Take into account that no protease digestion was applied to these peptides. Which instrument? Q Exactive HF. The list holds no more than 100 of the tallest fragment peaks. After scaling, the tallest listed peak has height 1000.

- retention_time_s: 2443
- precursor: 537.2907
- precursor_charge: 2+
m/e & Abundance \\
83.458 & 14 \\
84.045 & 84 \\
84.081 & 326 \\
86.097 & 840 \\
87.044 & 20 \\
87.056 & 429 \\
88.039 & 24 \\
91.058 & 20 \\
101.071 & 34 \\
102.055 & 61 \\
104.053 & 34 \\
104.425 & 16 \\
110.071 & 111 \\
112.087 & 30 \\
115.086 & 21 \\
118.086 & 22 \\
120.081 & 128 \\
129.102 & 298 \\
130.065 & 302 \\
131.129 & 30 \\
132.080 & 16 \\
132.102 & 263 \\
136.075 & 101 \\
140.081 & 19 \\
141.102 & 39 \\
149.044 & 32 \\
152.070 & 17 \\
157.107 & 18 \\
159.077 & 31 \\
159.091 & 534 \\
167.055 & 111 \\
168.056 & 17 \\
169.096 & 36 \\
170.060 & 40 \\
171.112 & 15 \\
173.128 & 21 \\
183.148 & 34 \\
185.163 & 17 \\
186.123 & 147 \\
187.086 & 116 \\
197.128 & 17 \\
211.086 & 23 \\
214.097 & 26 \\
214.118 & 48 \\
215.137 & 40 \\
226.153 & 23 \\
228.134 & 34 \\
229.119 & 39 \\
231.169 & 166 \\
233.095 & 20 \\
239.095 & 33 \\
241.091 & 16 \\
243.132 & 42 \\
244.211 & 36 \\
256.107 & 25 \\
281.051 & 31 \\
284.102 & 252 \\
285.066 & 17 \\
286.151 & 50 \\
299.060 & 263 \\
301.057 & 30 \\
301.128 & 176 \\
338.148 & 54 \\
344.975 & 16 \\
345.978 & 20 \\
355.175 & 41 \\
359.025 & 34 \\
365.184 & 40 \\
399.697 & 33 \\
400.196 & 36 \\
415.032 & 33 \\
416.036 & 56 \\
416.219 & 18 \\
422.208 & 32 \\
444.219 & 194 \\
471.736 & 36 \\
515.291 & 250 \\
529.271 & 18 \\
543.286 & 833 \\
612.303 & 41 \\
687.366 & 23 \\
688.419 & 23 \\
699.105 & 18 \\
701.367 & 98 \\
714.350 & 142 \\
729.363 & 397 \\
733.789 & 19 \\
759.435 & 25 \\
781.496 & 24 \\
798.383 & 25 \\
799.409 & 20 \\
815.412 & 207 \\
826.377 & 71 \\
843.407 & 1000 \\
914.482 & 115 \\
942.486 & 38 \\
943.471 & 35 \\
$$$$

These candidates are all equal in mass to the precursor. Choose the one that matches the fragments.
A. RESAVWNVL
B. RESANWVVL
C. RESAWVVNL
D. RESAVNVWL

A, i.e. RESAVWNVL.

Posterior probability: 99%
Labelled peaks: 843.41 is b7+, 86.10 is L/I immonium, 543.29 is b5+, 159.09 is W immonium, 87.06 is N immonium, 729.36 is b6+, 132.10 is y1+, 515.29 is a5+, 815.41 is a7+, 444.22 is b4+, 301.13 is int. WN, 231.17 is y2+, 186.12 is int. NV-CO, 701.37 is a6+, 84.05 is E-H2O immonium, 826.38 is b7-NH3+, 102.06 is E immonium, 286.15 is b2+, 214.12 is int. NV, 355.18 is b3-H2O+, 365.18 is b6++, 400.20 is int. VWN, 471.74 is b8++, 422.21 is b7++, 159.08 is int. SA, 112.09 is R-NH3 immonium, 214.10 is b4-NH3++, 171.11 is int. AV